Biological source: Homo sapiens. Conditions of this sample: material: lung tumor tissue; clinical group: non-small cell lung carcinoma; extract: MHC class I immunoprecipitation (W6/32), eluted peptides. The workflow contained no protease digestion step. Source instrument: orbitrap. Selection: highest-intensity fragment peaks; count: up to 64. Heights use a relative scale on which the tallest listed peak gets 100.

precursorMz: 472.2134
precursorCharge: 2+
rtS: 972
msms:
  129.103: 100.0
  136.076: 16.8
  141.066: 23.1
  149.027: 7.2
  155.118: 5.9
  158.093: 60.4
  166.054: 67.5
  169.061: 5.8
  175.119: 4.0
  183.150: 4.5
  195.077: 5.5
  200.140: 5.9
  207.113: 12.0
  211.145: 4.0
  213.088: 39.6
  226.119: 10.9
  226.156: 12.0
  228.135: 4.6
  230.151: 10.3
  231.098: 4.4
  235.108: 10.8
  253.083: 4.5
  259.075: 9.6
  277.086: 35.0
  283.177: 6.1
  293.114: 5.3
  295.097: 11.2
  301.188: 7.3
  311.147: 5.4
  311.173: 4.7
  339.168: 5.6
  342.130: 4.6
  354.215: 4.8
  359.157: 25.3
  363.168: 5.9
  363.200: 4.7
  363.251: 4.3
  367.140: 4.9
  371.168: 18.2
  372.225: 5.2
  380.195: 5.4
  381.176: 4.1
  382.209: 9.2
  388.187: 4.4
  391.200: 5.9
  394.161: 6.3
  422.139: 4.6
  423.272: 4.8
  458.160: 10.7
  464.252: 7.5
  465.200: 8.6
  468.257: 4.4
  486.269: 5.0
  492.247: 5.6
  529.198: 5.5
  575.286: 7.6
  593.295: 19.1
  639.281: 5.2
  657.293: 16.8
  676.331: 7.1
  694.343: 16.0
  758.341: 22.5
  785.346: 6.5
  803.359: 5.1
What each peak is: 166.05 [y1]; 158.09 [a2]; 277.09 [y2-18]; 758.34 [y6]; 593.30 [y5-64]; 136.08 [Y immonium]; 657.29 [y5]; 694.34 [y6-64]; 295.10 [y2]; 458.16 [y3]; 465.20 [y4-64]; 464.25 [int(TKAY)]; 301.19 [int(ATK)]; 394.16 [y3-64]; 283.18 [int(ATK-18)]; 169.06 [b2-17]; 492.25 [int(KAYE)]; 529.20 [y4]; 639.28 [y5-18]; 372.23 [int(ATKA)]; 486.27 [b5]; 231.10 [y2-64]; 468.26 [b5-18]; 381.18 [b7-17^2+]
Top candidate: NATKAYEM[Oxidation]
Reliability: very strong, 99%
Alternatives: none in contention
Mods: oxidation on M8
Elemental formula: C39H62N10O15S
Calculated mass: 942.4117 Da
Matched intensity: 45%
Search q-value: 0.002
Protein match: Glycolipid transfer protein (GLTP, Q9NZD2)
Neutral mass: 942.412 Da